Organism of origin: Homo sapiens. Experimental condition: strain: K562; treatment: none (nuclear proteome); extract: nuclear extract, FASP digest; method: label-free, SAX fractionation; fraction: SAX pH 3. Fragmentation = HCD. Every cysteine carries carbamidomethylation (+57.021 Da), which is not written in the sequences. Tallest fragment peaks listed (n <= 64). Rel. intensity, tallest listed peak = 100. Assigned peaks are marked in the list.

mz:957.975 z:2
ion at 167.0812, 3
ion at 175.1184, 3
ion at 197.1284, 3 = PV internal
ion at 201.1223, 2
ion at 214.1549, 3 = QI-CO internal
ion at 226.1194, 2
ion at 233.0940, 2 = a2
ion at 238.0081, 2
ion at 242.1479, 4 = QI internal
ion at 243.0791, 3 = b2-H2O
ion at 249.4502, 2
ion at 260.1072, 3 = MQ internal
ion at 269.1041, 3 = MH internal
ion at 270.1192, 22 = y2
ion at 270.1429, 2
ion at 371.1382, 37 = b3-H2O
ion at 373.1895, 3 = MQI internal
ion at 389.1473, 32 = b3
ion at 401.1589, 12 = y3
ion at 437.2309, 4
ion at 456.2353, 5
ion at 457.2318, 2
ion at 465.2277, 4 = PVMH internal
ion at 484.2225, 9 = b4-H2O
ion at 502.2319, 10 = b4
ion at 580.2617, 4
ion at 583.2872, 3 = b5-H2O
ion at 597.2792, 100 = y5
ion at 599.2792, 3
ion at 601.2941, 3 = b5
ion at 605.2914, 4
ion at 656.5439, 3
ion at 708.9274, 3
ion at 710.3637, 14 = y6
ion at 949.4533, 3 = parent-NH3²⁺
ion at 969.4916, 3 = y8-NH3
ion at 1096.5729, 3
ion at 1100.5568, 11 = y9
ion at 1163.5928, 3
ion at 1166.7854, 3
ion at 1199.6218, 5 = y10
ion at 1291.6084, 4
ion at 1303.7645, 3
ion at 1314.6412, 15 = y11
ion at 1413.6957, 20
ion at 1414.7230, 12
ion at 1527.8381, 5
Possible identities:
1) EMQIVDVNYLIPVMHN | firm, 99%
Modified residues: none | Chemical formula: C85H135N21O25S2 | Theoretical neutral mass: 1913.9379 Da | Bond coverage: 9 of 15 | Source protein: Small subunit processome component 20 homolog (UTP20, O75691) | Taxon: Homo sapiens | Neutral mass: 1913.935 Da | Order not shown by the fragments: E1-Q3, N8-L10, P12-V13, H15-N16